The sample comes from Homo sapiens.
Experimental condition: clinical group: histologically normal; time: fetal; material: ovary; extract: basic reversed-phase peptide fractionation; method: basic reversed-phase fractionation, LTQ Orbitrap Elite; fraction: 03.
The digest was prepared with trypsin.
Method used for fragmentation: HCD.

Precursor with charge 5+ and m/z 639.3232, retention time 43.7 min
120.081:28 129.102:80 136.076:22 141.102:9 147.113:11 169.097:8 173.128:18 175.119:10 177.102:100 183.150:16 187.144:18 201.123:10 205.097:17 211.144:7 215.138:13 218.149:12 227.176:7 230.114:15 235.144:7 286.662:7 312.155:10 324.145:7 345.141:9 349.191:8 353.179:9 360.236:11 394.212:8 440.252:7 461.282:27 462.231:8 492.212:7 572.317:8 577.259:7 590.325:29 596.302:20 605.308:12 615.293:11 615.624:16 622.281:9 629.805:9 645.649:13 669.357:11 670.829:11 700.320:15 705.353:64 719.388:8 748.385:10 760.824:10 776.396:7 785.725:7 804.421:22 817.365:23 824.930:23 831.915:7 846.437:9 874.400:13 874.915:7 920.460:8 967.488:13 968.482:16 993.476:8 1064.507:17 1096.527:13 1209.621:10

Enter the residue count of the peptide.
Its length is 27 residues.

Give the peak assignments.
y1 +K = 147.113; y3 +GR = 360.236; y4 +T = 461.282; y5 +E = 590.325; y6 +D = 705.353; y6++ = 353.179; y7 +V = 804.421; y8 +Y = 967.488; y9 +E = 1096.527; y10 +I = 1209.621; y10++ = 605.308; y11++ +K = 669.357; y13++ +DV = 776.396; y14++ +P = 824.930; y23+++ = 920.460; b2 +GF = 205.097; y1-H2O = 129.102; y5-H2O = 572.317; y5-H2O++ = 286.662; y10-H2O++ = 596.302; b9-NH3 = 1064.507; a2 = 177.102; internal TQ = 230.114; internal PDV = 312.155; internal TQD = 345.141; internal KPDV = 440.252; internal FTQD = 492.212; Imm-F = 120.081; Imm-Y = 136.076

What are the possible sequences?
GFTQDFKEKDGYKPDVKIEYVDETGRK - 99%